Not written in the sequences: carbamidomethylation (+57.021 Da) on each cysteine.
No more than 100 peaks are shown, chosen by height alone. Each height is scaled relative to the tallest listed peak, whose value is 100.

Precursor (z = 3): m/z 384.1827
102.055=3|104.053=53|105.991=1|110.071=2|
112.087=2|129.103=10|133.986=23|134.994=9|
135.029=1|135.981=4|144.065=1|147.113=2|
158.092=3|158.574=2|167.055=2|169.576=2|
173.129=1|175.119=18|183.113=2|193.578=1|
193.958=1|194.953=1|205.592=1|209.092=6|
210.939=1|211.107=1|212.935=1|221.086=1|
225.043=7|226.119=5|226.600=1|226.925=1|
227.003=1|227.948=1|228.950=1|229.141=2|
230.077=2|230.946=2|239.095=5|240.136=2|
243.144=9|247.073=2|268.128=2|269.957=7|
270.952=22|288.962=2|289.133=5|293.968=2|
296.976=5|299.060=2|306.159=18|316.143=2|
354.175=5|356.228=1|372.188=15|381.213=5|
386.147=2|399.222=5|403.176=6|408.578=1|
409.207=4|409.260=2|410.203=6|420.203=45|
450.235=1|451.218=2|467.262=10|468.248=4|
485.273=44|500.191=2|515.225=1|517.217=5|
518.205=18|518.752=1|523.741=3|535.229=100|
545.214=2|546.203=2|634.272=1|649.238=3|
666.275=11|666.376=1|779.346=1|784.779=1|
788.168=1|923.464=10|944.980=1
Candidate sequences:
- NKELMDNMR | 99%
Chemical formula: C45H79N15O16S2
Monoisotopic mass: 1149.5271 Da
Explained intensity: 66%
Precursor neutral mass: 1149.526 Da
Order taken from the database: none
Assigned peaks: 102.055 -> immonium E | 104.053 -> immonium M | 112.087 -> immonium R-NH3 | 158.092 -> y1-NH3 | 175.119 -> y1 | 226.119 -> b2-NH3 | 230.077 -> internal DN | 243.144 -> b2 | 247.073 -> internal MD | 289.133 -> y2-NH3 | 306.159 -> y2 | 354.175 -> b3-H2O | 372.188 -> b3 | 403.176 -> y3-NH3 | 420.203 -> y3 | 467.262 -> b4-H2O | 468.248 -> b4-NH3 | 485.273 -> b4 | 517.217 -> y4-H2O | 518.205 -> y4-NH3 | 518.752 -> y8 2+ | 535.229 -> y4 | 649.238 -> y5-NH3 | 666.275 -> y5 | 779.346 -> y6

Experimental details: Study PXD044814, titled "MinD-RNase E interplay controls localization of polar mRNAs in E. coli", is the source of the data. The biological source of the sample is Escherichia coli. The study asks which proteins localize E. coli mRNAs to the cell poles. Polar transcripts tagged with MS2 binding sites, or an untagged binding-site control, were expressed in a minicell-producing strain. Proteins bound to MS2-GFP were pulled down from purified minicells with anti-GFP and identified by LC-MS/MS. The sample: strain: chi1488 (minicell-producing); material: minicells (cell poles); extract: anti-GFP pull-down of MS2-GFP-bound RNA, on-bead tryptic digest. Proteins were digested with trypsin. These spectra were measured on Q Exactive Plus. The peak lists were processed by MaxQuant, which moves fragments of known charge to their 1+ m/z.